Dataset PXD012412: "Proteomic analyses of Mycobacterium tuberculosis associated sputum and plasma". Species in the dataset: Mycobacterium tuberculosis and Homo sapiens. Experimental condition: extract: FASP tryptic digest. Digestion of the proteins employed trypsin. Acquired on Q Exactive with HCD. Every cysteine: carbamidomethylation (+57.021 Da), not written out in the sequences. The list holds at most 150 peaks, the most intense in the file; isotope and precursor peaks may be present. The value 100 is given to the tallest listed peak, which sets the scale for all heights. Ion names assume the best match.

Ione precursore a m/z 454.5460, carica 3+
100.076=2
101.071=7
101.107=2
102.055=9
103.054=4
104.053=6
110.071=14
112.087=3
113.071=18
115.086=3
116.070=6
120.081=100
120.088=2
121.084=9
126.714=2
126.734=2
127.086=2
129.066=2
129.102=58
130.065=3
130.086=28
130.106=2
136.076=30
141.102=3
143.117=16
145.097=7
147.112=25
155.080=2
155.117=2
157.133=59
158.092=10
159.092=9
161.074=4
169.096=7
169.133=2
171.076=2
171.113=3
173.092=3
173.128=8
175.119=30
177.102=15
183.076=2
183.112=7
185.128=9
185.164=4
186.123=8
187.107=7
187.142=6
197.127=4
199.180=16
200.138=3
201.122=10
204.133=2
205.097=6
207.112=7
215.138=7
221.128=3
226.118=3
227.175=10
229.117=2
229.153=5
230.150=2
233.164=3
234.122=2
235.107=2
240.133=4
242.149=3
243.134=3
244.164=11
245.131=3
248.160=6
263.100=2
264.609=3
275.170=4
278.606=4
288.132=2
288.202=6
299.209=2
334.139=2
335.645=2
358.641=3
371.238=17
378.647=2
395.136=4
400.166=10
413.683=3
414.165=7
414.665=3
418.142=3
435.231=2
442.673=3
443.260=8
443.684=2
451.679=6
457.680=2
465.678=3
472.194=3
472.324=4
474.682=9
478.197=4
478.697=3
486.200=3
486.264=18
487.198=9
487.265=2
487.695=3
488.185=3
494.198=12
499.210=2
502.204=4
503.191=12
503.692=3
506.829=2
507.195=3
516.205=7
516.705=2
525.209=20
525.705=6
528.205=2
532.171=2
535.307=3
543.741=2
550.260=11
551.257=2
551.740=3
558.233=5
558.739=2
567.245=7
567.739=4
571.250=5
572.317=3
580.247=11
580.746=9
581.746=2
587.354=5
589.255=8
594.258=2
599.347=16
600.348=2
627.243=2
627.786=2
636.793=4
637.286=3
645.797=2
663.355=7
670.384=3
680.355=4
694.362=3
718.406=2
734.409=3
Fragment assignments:
mz,ion
147.112,y1 +K
248.160,y2 +T
535.307,y5 +SSL
589.255,y11²⁺
645.797,y12²⁺ +L
185.128,b2 +AL
242.149,b3 +G
627.243,b6 +FE[Cation:Ca]A
129.102,y1-H2O
130.086,y1-NH3
230.150,y2-H2O
116.070,y2-NH3²⁺
551.740,y10-H2O²⁺
580.247,y11-H2O²⁺
636.793,y12-H2O²⁺
637.286,y12-NH3²⁺
157.133,a2
101.107,imm. K
102.055,imm. E
120.081,imm. F
121.084,imm. F M+1
130.106,y1-H2O M+1
580.746,y11-H2O²⁺ M+1
Best hit: ALGFEAAESSLTK + a calcium ion in place of two protons (+37.947 Da) (site open)
Assignment confidence: long shot, 30%
Runners-up: nothing close
Measured neutral mass: 1360.616 Da